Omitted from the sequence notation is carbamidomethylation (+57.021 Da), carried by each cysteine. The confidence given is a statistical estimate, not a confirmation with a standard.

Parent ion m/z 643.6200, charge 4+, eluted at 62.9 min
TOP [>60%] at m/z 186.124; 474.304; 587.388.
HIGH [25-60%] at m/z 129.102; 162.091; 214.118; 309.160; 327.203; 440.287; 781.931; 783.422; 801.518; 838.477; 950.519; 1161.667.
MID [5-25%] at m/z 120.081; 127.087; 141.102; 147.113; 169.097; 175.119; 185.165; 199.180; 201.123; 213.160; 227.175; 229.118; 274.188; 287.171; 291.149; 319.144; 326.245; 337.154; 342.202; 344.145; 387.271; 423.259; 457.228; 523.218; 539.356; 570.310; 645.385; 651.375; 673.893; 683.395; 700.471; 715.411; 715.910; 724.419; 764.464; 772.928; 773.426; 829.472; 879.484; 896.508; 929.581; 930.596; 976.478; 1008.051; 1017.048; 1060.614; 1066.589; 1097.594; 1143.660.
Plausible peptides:
#1 NVLIVEDIIDTGKTMQTLLSLVR (0.90)
Mods: none | Monoisotopic mass: 2570.4353 Da | Mass error: +6.0 ppm | Matched intensity: 78% | Cleavages seen: 20 of 22 | Protein match: Hypoxanthine-guanine phosphoribosyltransferase (HPRT1, P00492) | Measured neutral mass: 2570.451 Da | Residues whose order the peaks leave open: N1-V2, E6-D7
Ions assigned:
186.124 → a2
587.388 → y5
474.304 → y4
327.203 → b3
781.931 → y14++
214.118 → b2
801.518 → y7
1161.667 → y10
440.287 → b4
783.422 → b7
838.477 → y15++
199.180 → internal LI-CO
700.471 → y6
724.419 → y13++
227.175 → internal LI
879.484 → b8-NH3
1060.614 → y9
929.581 → y8
457.228 → internal IVED
175.119 → y1
773.426 → y14-NH3++
1066.589 → y19++
344.145 → internal VED
772.928 → y14-H2O++
201.123 → internal LS
229.118 → internal VE
829.472 → y15-H2O++
539.356 → b5
185.165 → internal VL-CO
387.271 → y3
673.893 → y12++
1017.048 → y18++
651.375 → b6-NH3
274.188 → y2
896.508 → b8
213.160 → internal VL
423.259 → b4-NH3
342.202 → internal IVE
1143.660 → y10-H2O
326.245 → internal VLI
1008.051 → y18-H2O++
715.910 → y13-NH3++
645.385 → y11++
287.171 → internal TGK
715.411 → y13-H2O++

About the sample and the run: Material from Homo sapiens was analysed. Proteins were cut into peptides with trypsin. Precursor fragmentation: HCD.